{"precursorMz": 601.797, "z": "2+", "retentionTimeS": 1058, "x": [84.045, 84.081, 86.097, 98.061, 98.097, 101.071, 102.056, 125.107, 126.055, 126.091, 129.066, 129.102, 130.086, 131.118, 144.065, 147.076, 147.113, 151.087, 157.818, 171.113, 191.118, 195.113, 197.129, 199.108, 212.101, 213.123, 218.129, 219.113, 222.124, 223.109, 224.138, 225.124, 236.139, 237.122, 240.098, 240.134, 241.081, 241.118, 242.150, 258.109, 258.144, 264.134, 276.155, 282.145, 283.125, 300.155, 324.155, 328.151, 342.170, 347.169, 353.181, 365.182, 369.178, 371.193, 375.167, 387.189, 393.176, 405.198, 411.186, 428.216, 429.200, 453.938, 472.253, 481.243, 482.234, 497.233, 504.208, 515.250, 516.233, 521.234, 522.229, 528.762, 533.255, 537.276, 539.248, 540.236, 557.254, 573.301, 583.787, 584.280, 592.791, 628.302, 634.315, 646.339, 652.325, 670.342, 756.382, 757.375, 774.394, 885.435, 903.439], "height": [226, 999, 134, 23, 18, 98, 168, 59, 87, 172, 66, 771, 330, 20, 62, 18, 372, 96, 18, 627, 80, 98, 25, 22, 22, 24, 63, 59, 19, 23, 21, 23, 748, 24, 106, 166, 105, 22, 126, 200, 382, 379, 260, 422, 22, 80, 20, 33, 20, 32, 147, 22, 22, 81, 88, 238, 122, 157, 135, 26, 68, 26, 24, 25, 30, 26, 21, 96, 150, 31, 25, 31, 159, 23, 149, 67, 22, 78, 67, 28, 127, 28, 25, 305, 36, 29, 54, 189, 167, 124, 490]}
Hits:
- [Acetyl]-EKEQLQEEK (tentative, 55%)
- EK[Acetyl]EQLQEEK (doubtful, 35%)
Species: Homo sapiens
Measured neutral mass: 1201.579 Da
Explained peaks under the best match: [(84.05, "imm(E-H2O)"), (84.08, "imm(K-NH3)"), (86.10, "imm(L/I)"), (101.07, "imm(Q)"), (102.06, "imm(E)"), (129.10, "y1-H2O"), (130.09, "y1-NH3"), (144.07, "a1"), (147.11, "y1"), (240.10, "int(EQ-H2O)"), (242.15, "int(QL)"), (258.11, "int(EQ)"), (258.14, "y2-H2O"), (276.16, "y2"), (282.15, "b2-H2O"), (283.13, "b2-NH3"), (300.16, "b2"), (353.18, "int(EQL-H2O)"), (371.19, "int(EQL)"), (387.19, "y3-H2O"), (405.20, "y3"), (411.19, "b3-H2O"), (429.20, "b3"), (515.25, "y4-H2O"), (516.23, "y4-NH3"), (533.26, "y4"), (539.25, "b4-H2O"), (557.25, "b4"), (592.79, "precursor-H2O 2+"), (646.34, "y5"), (652.33, "b5-H2O"), (670.34, "b5"), (756.38, "y6-H2O"), (757.38, "y6-NH3"), (774.39, "y6"), (885.44, "y7-H2O"), (903.44, "y7")]

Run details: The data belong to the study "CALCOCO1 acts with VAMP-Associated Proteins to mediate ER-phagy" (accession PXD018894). The biological source of the sample is Homo sapiens. Conditions of this sample: strain: Flp-In T-REx HEK293; material: cell lysate; genotype: stable expression of EGFP-CALCOCO1; treatment: bait: EGFP-CALCOCO1; extract: GFP immunoprecipitate. Proteins were cut into peptides with trypsin. Data were collected with HCD fragmentation on Q Exactive.